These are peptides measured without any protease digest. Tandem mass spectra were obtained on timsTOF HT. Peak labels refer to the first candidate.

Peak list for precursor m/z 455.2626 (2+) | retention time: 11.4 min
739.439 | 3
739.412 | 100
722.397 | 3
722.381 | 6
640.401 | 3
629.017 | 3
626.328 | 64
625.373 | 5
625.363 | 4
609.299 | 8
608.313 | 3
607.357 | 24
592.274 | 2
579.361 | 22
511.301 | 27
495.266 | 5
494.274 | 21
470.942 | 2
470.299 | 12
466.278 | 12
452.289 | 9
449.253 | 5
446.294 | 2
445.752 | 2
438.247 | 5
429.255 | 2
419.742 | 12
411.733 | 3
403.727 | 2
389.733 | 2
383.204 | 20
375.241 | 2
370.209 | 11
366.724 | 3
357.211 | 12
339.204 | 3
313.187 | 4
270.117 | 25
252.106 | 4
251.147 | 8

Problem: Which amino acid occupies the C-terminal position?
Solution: N, that is, asparagine.

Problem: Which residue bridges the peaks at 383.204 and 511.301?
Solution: For a gap of 128.097, the match is lysine (K), with residue mass 128.095.

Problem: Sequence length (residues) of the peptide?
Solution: Residues: 8.

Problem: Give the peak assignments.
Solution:
270.117	y2
357.211	LDK internal
370.209	y6 2+
383.204	y3
419.742	y7 2+
470.299	LDKL internal
494.274	y4-NH3
511.301	y4
608.313	y5-H2O
609.299	y5-NH3
626.328	y5
640.401	b6
722.381	y6-NH3
739.412	y6

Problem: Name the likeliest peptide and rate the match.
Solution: AVLDKLHN
Chance of being right: 0.99
Runners-up: -

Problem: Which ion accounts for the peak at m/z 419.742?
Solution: mz=419.742; ion=y7 2+; description=the last 7 residues (VLDKLHN), charge 2+

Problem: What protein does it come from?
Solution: Pancreatic alpha-amylase 2a5 (Amy2a5, P00688), residues 221 to 228 (other genes whose proteins hold it: 3).

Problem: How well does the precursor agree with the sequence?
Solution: By calculation the m/z is 455.2613, which means an error of +2.9 ppm.

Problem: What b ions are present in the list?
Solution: b6.